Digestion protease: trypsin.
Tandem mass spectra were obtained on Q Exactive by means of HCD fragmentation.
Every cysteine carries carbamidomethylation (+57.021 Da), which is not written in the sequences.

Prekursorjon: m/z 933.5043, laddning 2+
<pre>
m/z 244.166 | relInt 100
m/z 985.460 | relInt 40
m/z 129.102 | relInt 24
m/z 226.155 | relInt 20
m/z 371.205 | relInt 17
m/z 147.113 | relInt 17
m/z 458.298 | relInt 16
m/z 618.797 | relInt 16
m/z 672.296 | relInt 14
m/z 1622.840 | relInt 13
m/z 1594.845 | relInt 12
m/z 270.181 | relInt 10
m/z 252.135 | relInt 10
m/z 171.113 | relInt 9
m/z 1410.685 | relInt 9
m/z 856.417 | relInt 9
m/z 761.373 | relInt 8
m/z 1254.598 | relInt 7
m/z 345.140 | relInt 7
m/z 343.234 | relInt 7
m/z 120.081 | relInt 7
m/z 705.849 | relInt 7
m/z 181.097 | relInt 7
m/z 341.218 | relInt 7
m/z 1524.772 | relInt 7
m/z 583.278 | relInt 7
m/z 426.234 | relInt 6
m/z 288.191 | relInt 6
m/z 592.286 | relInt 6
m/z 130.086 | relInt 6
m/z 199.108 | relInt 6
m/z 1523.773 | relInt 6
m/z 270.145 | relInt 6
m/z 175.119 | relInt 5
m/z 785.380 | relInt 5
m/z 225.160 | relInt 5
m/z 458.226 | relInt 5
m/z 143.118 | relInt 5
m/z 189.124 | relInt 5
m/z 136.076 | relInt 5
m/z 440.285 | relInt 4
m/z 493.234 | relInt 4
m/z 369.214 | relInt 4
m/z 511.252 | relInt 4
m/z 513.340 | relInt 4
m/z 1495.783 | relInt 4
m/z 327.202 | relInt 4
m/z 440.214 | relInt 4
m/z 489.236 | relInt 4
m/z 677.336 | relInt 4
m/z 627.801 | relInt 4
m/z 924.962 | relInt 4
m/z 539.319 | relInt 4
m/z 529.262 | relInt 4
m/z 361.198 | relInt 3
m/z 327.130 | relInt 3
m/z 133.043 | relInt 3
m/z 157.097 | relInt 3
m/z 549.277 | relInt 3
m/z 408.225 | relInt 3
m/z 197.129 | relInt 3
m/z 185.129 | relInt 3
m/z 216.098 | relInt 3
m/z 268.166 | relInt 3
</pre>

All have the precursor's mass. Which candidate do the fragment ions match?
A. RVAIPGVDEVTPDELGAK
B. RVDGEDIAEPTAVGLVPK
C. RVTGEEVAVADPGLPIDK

Answer: B
The number of matched b and y ions is 1 for A, 18 for B and 1 for C.

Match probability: 99%
Annotation:
* 129.102 = y1-H2O
* 130.086 = y1-NH3
* 143.118 = int. AV-CO
* 147.113 = y1
* 157.097 = int. VG
* 171.113 = int. AV
* 181.097 = int. PT-H2O
* 185.129 = int. IA
* 197.129 = int. VP
* 199.108 = int. PT
* 226.155 = y2-H2O
* 244.166 = y2
* 252.135 = int. PTA-H2O
* 270.145 = int. PTA
* 270.181 = int. VGL
* 341.218 = int. AVGL
* 343.234 = y3
* 369.214 = int. PTAV
* 371.205 = b3
* 426.234 = int. PTAVG
* 493.234 = b9²⁺
* 513.340 = y5
* 539.319 = int. PTAVGL
* 583.278 = b11-H2O²⁺
* 592.286 = b11²⁺
* 618.797 = b12-H2O²⁺
* 627.801 = b12²⁺
* 672.296 = b6
* 677.336 = b13²⁺
* 705.849 = b14²⁺
* 785.380 = b7
* 856.417 = b8
* 985.460 = b9
* 1254.598 = b12
* 1410.685 = b14
* 1495.783 = a15
* 1523.773 = b15
* 1524.772 = b15+i
* 1594.845 = a16
* 1622.840 = b16